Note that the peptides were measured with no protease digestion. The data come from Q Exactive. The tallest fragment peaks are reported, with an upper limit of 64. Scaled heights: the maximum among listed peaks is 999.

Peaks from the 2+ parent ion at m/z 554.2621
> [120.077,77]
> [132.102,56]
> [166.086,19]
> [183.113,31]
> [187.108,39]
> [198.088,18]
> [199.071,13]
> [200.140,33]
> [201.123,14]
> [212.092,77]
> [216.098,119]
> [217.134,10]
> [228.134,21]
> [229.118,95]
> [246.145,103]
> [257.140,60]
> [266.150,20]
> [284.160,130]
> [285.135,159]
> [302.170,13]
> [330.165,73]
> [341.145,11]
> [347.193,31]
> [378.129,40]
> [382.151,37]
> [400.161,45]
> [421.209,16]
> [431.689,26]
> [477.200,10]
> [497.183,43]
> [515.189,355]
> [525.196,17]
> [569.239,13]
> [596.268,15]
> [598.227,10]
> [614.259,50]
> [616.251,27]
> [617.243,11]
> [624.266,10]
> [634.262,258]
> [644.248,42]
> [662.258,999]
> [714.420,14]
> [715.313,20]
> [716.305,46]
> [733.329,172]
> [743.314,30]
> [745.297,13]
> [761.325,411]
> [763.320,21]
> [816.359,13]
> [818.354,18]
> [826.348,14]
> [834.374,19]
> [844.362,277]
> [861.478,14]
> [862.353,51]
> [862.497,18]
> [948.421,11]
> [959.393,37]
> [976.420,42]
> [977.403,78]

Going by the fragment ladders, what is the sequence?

The precursor is at m/z 554.2621, its charge is 2+, and its neutral mass is 1106.510 Da.

y ions, from the C-terminus, starting at water plus a proton (19.018):
y1 132.102: +113.084 = L/I
y2 246.145: +114.043 = N
y3 347.193: +101.048 = T
Difference between MH+ and the last y ion: 760.32 = an unread stretch

The b series is read from the N-terminus and starts from a proton (1.007):
b2 285.135: +284.128 = maybe F + H; order not shown
b3 400.161: +115.026 = D
b4 515.189: +115.028 = D
b5 662.258: +147.069 = F
b6 761.325: +99.067 = V
b8 976.420: +215.095 = maybe N + T, or Q + S; order not shown
Interval from the last b ion to the full peptide (MH+ less H2O): 113.09 = L/I

These steps get as far as <gap 284.128>DDFVTNL, leaving the gaps open. Mass does not tell L from I, so L stands for either.

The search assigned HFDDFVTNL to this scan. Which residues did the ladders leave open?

- HF: calculated 284.127, observed 284.128
Calculated mass 1106.503 Da; observed 1106.510 Da.

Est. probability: 99%
Assignments:
y1 132.102
y2 246.145
y3 347.193
b2 285.135
b3 400.161
b4 515.189
b5 662.258
b6 761.325
b7^2 431.689
b8 976.420
y2-H2O 228.134
y2-NH3 229.118
y3-NH3 330.165
b3-H2O 382.151
b4-H2O 497.183
b5-H2O 644.248
b6-H2O 743.314
b7-H2O 844.362
b8-NH3 959.393
a2 257.140
a5 634.262
a6 733.329
a8 948.421
internal VT-H2O 183.113
internal TN-H2O 198.088
internal VT 201.123
internal TN 216.098
internal FDD 378.129
internal DDFV 477.200
internal FDDF 525.196